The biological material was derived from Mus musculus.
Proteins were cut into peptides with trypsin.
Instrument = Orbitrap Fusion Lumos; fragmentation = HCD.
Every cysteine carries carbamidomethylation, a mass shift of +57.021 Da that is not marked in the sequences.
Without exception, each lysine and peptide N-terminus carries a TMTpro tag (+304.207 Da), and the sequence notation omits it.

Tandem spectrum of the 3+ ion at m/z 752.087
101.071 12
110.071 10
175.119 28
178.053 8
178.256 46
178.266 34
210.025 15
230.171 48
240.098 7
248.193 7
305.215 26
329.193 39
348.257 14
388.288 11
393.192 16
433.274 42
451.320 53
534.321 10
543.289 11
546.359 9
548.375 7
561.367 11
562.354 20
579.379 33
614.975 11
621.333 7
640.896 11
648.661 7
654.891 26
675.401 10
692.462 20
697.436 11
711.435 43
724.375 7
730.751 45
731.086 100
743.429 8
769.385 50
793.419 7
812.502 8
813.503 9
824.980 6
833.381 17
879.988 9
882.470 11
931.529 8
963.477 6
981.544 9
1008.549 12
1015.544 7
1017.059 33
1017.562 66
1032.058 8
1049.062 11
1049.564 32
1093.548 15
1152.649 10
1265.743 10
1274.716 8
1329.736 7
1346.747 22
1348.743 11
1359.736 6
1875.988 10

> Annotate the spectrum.
y1 +R (175.119), y3 +M(ox)A (393.192), y7 (833.381), b1 +Q (433.274), b2 +L (546.359), b3 +E (675.401), b6^2 +SNK (654.891), b7^2 +I (711.435), b11^2 (931.529), y3-CH4SO (329.193), y5-CH4SO (543.289), y7-CH4SO (769.385), y8-CH4SO (882.470), b13-NH3^2 (1032.058), p-CH4SO^3 (730.751), Imm-Q (101.071), whole tag (305.215), p-CH4SO^3+i (731.086)

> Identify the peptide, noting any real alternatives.
1. QLESNKIPEVDM(ox)AR - 0.99

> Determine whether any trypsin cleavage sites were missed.
The chain stayed uncut after K6, which makes 1.

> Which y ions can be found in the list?
y1, y3 and y7.